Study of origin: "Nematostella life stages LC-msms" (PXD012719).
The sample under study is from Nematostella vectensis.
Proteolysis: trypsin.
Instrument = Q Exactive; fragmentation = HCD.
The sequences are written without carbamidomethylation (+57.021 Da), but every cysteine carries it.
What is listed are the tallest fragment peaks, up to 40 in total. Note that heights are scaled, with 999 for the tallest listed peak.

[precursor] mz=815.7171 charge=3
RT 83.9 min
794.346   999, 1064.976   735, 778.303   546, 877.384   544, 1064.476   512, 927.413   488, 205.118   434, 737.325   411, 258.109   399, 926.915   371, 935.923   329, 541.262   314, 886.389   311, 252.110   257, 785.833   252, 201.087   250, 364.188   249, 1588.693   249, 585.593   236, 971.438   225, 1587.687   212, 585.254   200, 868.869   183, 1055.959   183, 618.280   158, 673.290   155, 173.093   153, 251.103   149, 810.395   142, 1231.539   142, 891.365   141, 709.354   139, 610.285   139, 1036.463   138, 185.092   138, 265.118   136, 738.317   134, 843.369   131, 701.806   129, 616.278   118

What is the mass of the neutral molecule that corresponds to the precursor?
From (m/z − 1.00728) × 3 we get 2444.129 Da.

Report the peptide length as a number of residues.
The peptide has 24 residues.

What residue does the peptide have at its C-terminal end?
Serine, written S.

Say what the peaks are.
{"y2 +VS": 205.118, "b2 +NH": 252.110, "b7": 778.303, "b11": 1231.539, "b11++": 616.278, "b12++ +N": 673.290, "b13++ +G": 701.806, "b14++ +A": 737.325, "b15 +N": 1587.687, "b15++": 794.346, "b17++ +PS": 886.389, "b18++ +V": 935.923, "b19++ +A": 971.438, "b21++ +EG": 1064.476, "b15-NH3++": 785.833, "b17-H2O++": 877.384, "b18-H2O++": 926.915, "b18-NH3++": 927.413, "b21-NH3++": 1055.959, "internal AE-CO": 173.093, "internal PS": 185.092, "internal AE": 201.087, "internal AEG": 258.109, "internal PSVAEG": 541.262, "b21++ iso1": 1064.976, "b15 iso1": 1588.693}

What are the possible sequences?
{"NHCGTHAPGWLNGANPSVAEGIVS": "99%"}

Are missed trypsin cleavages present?
Zero.

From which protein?
UMOD/GP2/OIT3-like D8C domain-containing protein (NEMVEDRAFT_v1g242253, A7S1S9), residues 74 to 97.

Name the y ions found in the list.
y2.

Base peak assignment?
m/z: 794.346 | Ion: b15++ | Description: the first 15 residues (NHCGTHAPGWLNGAN), charge 2+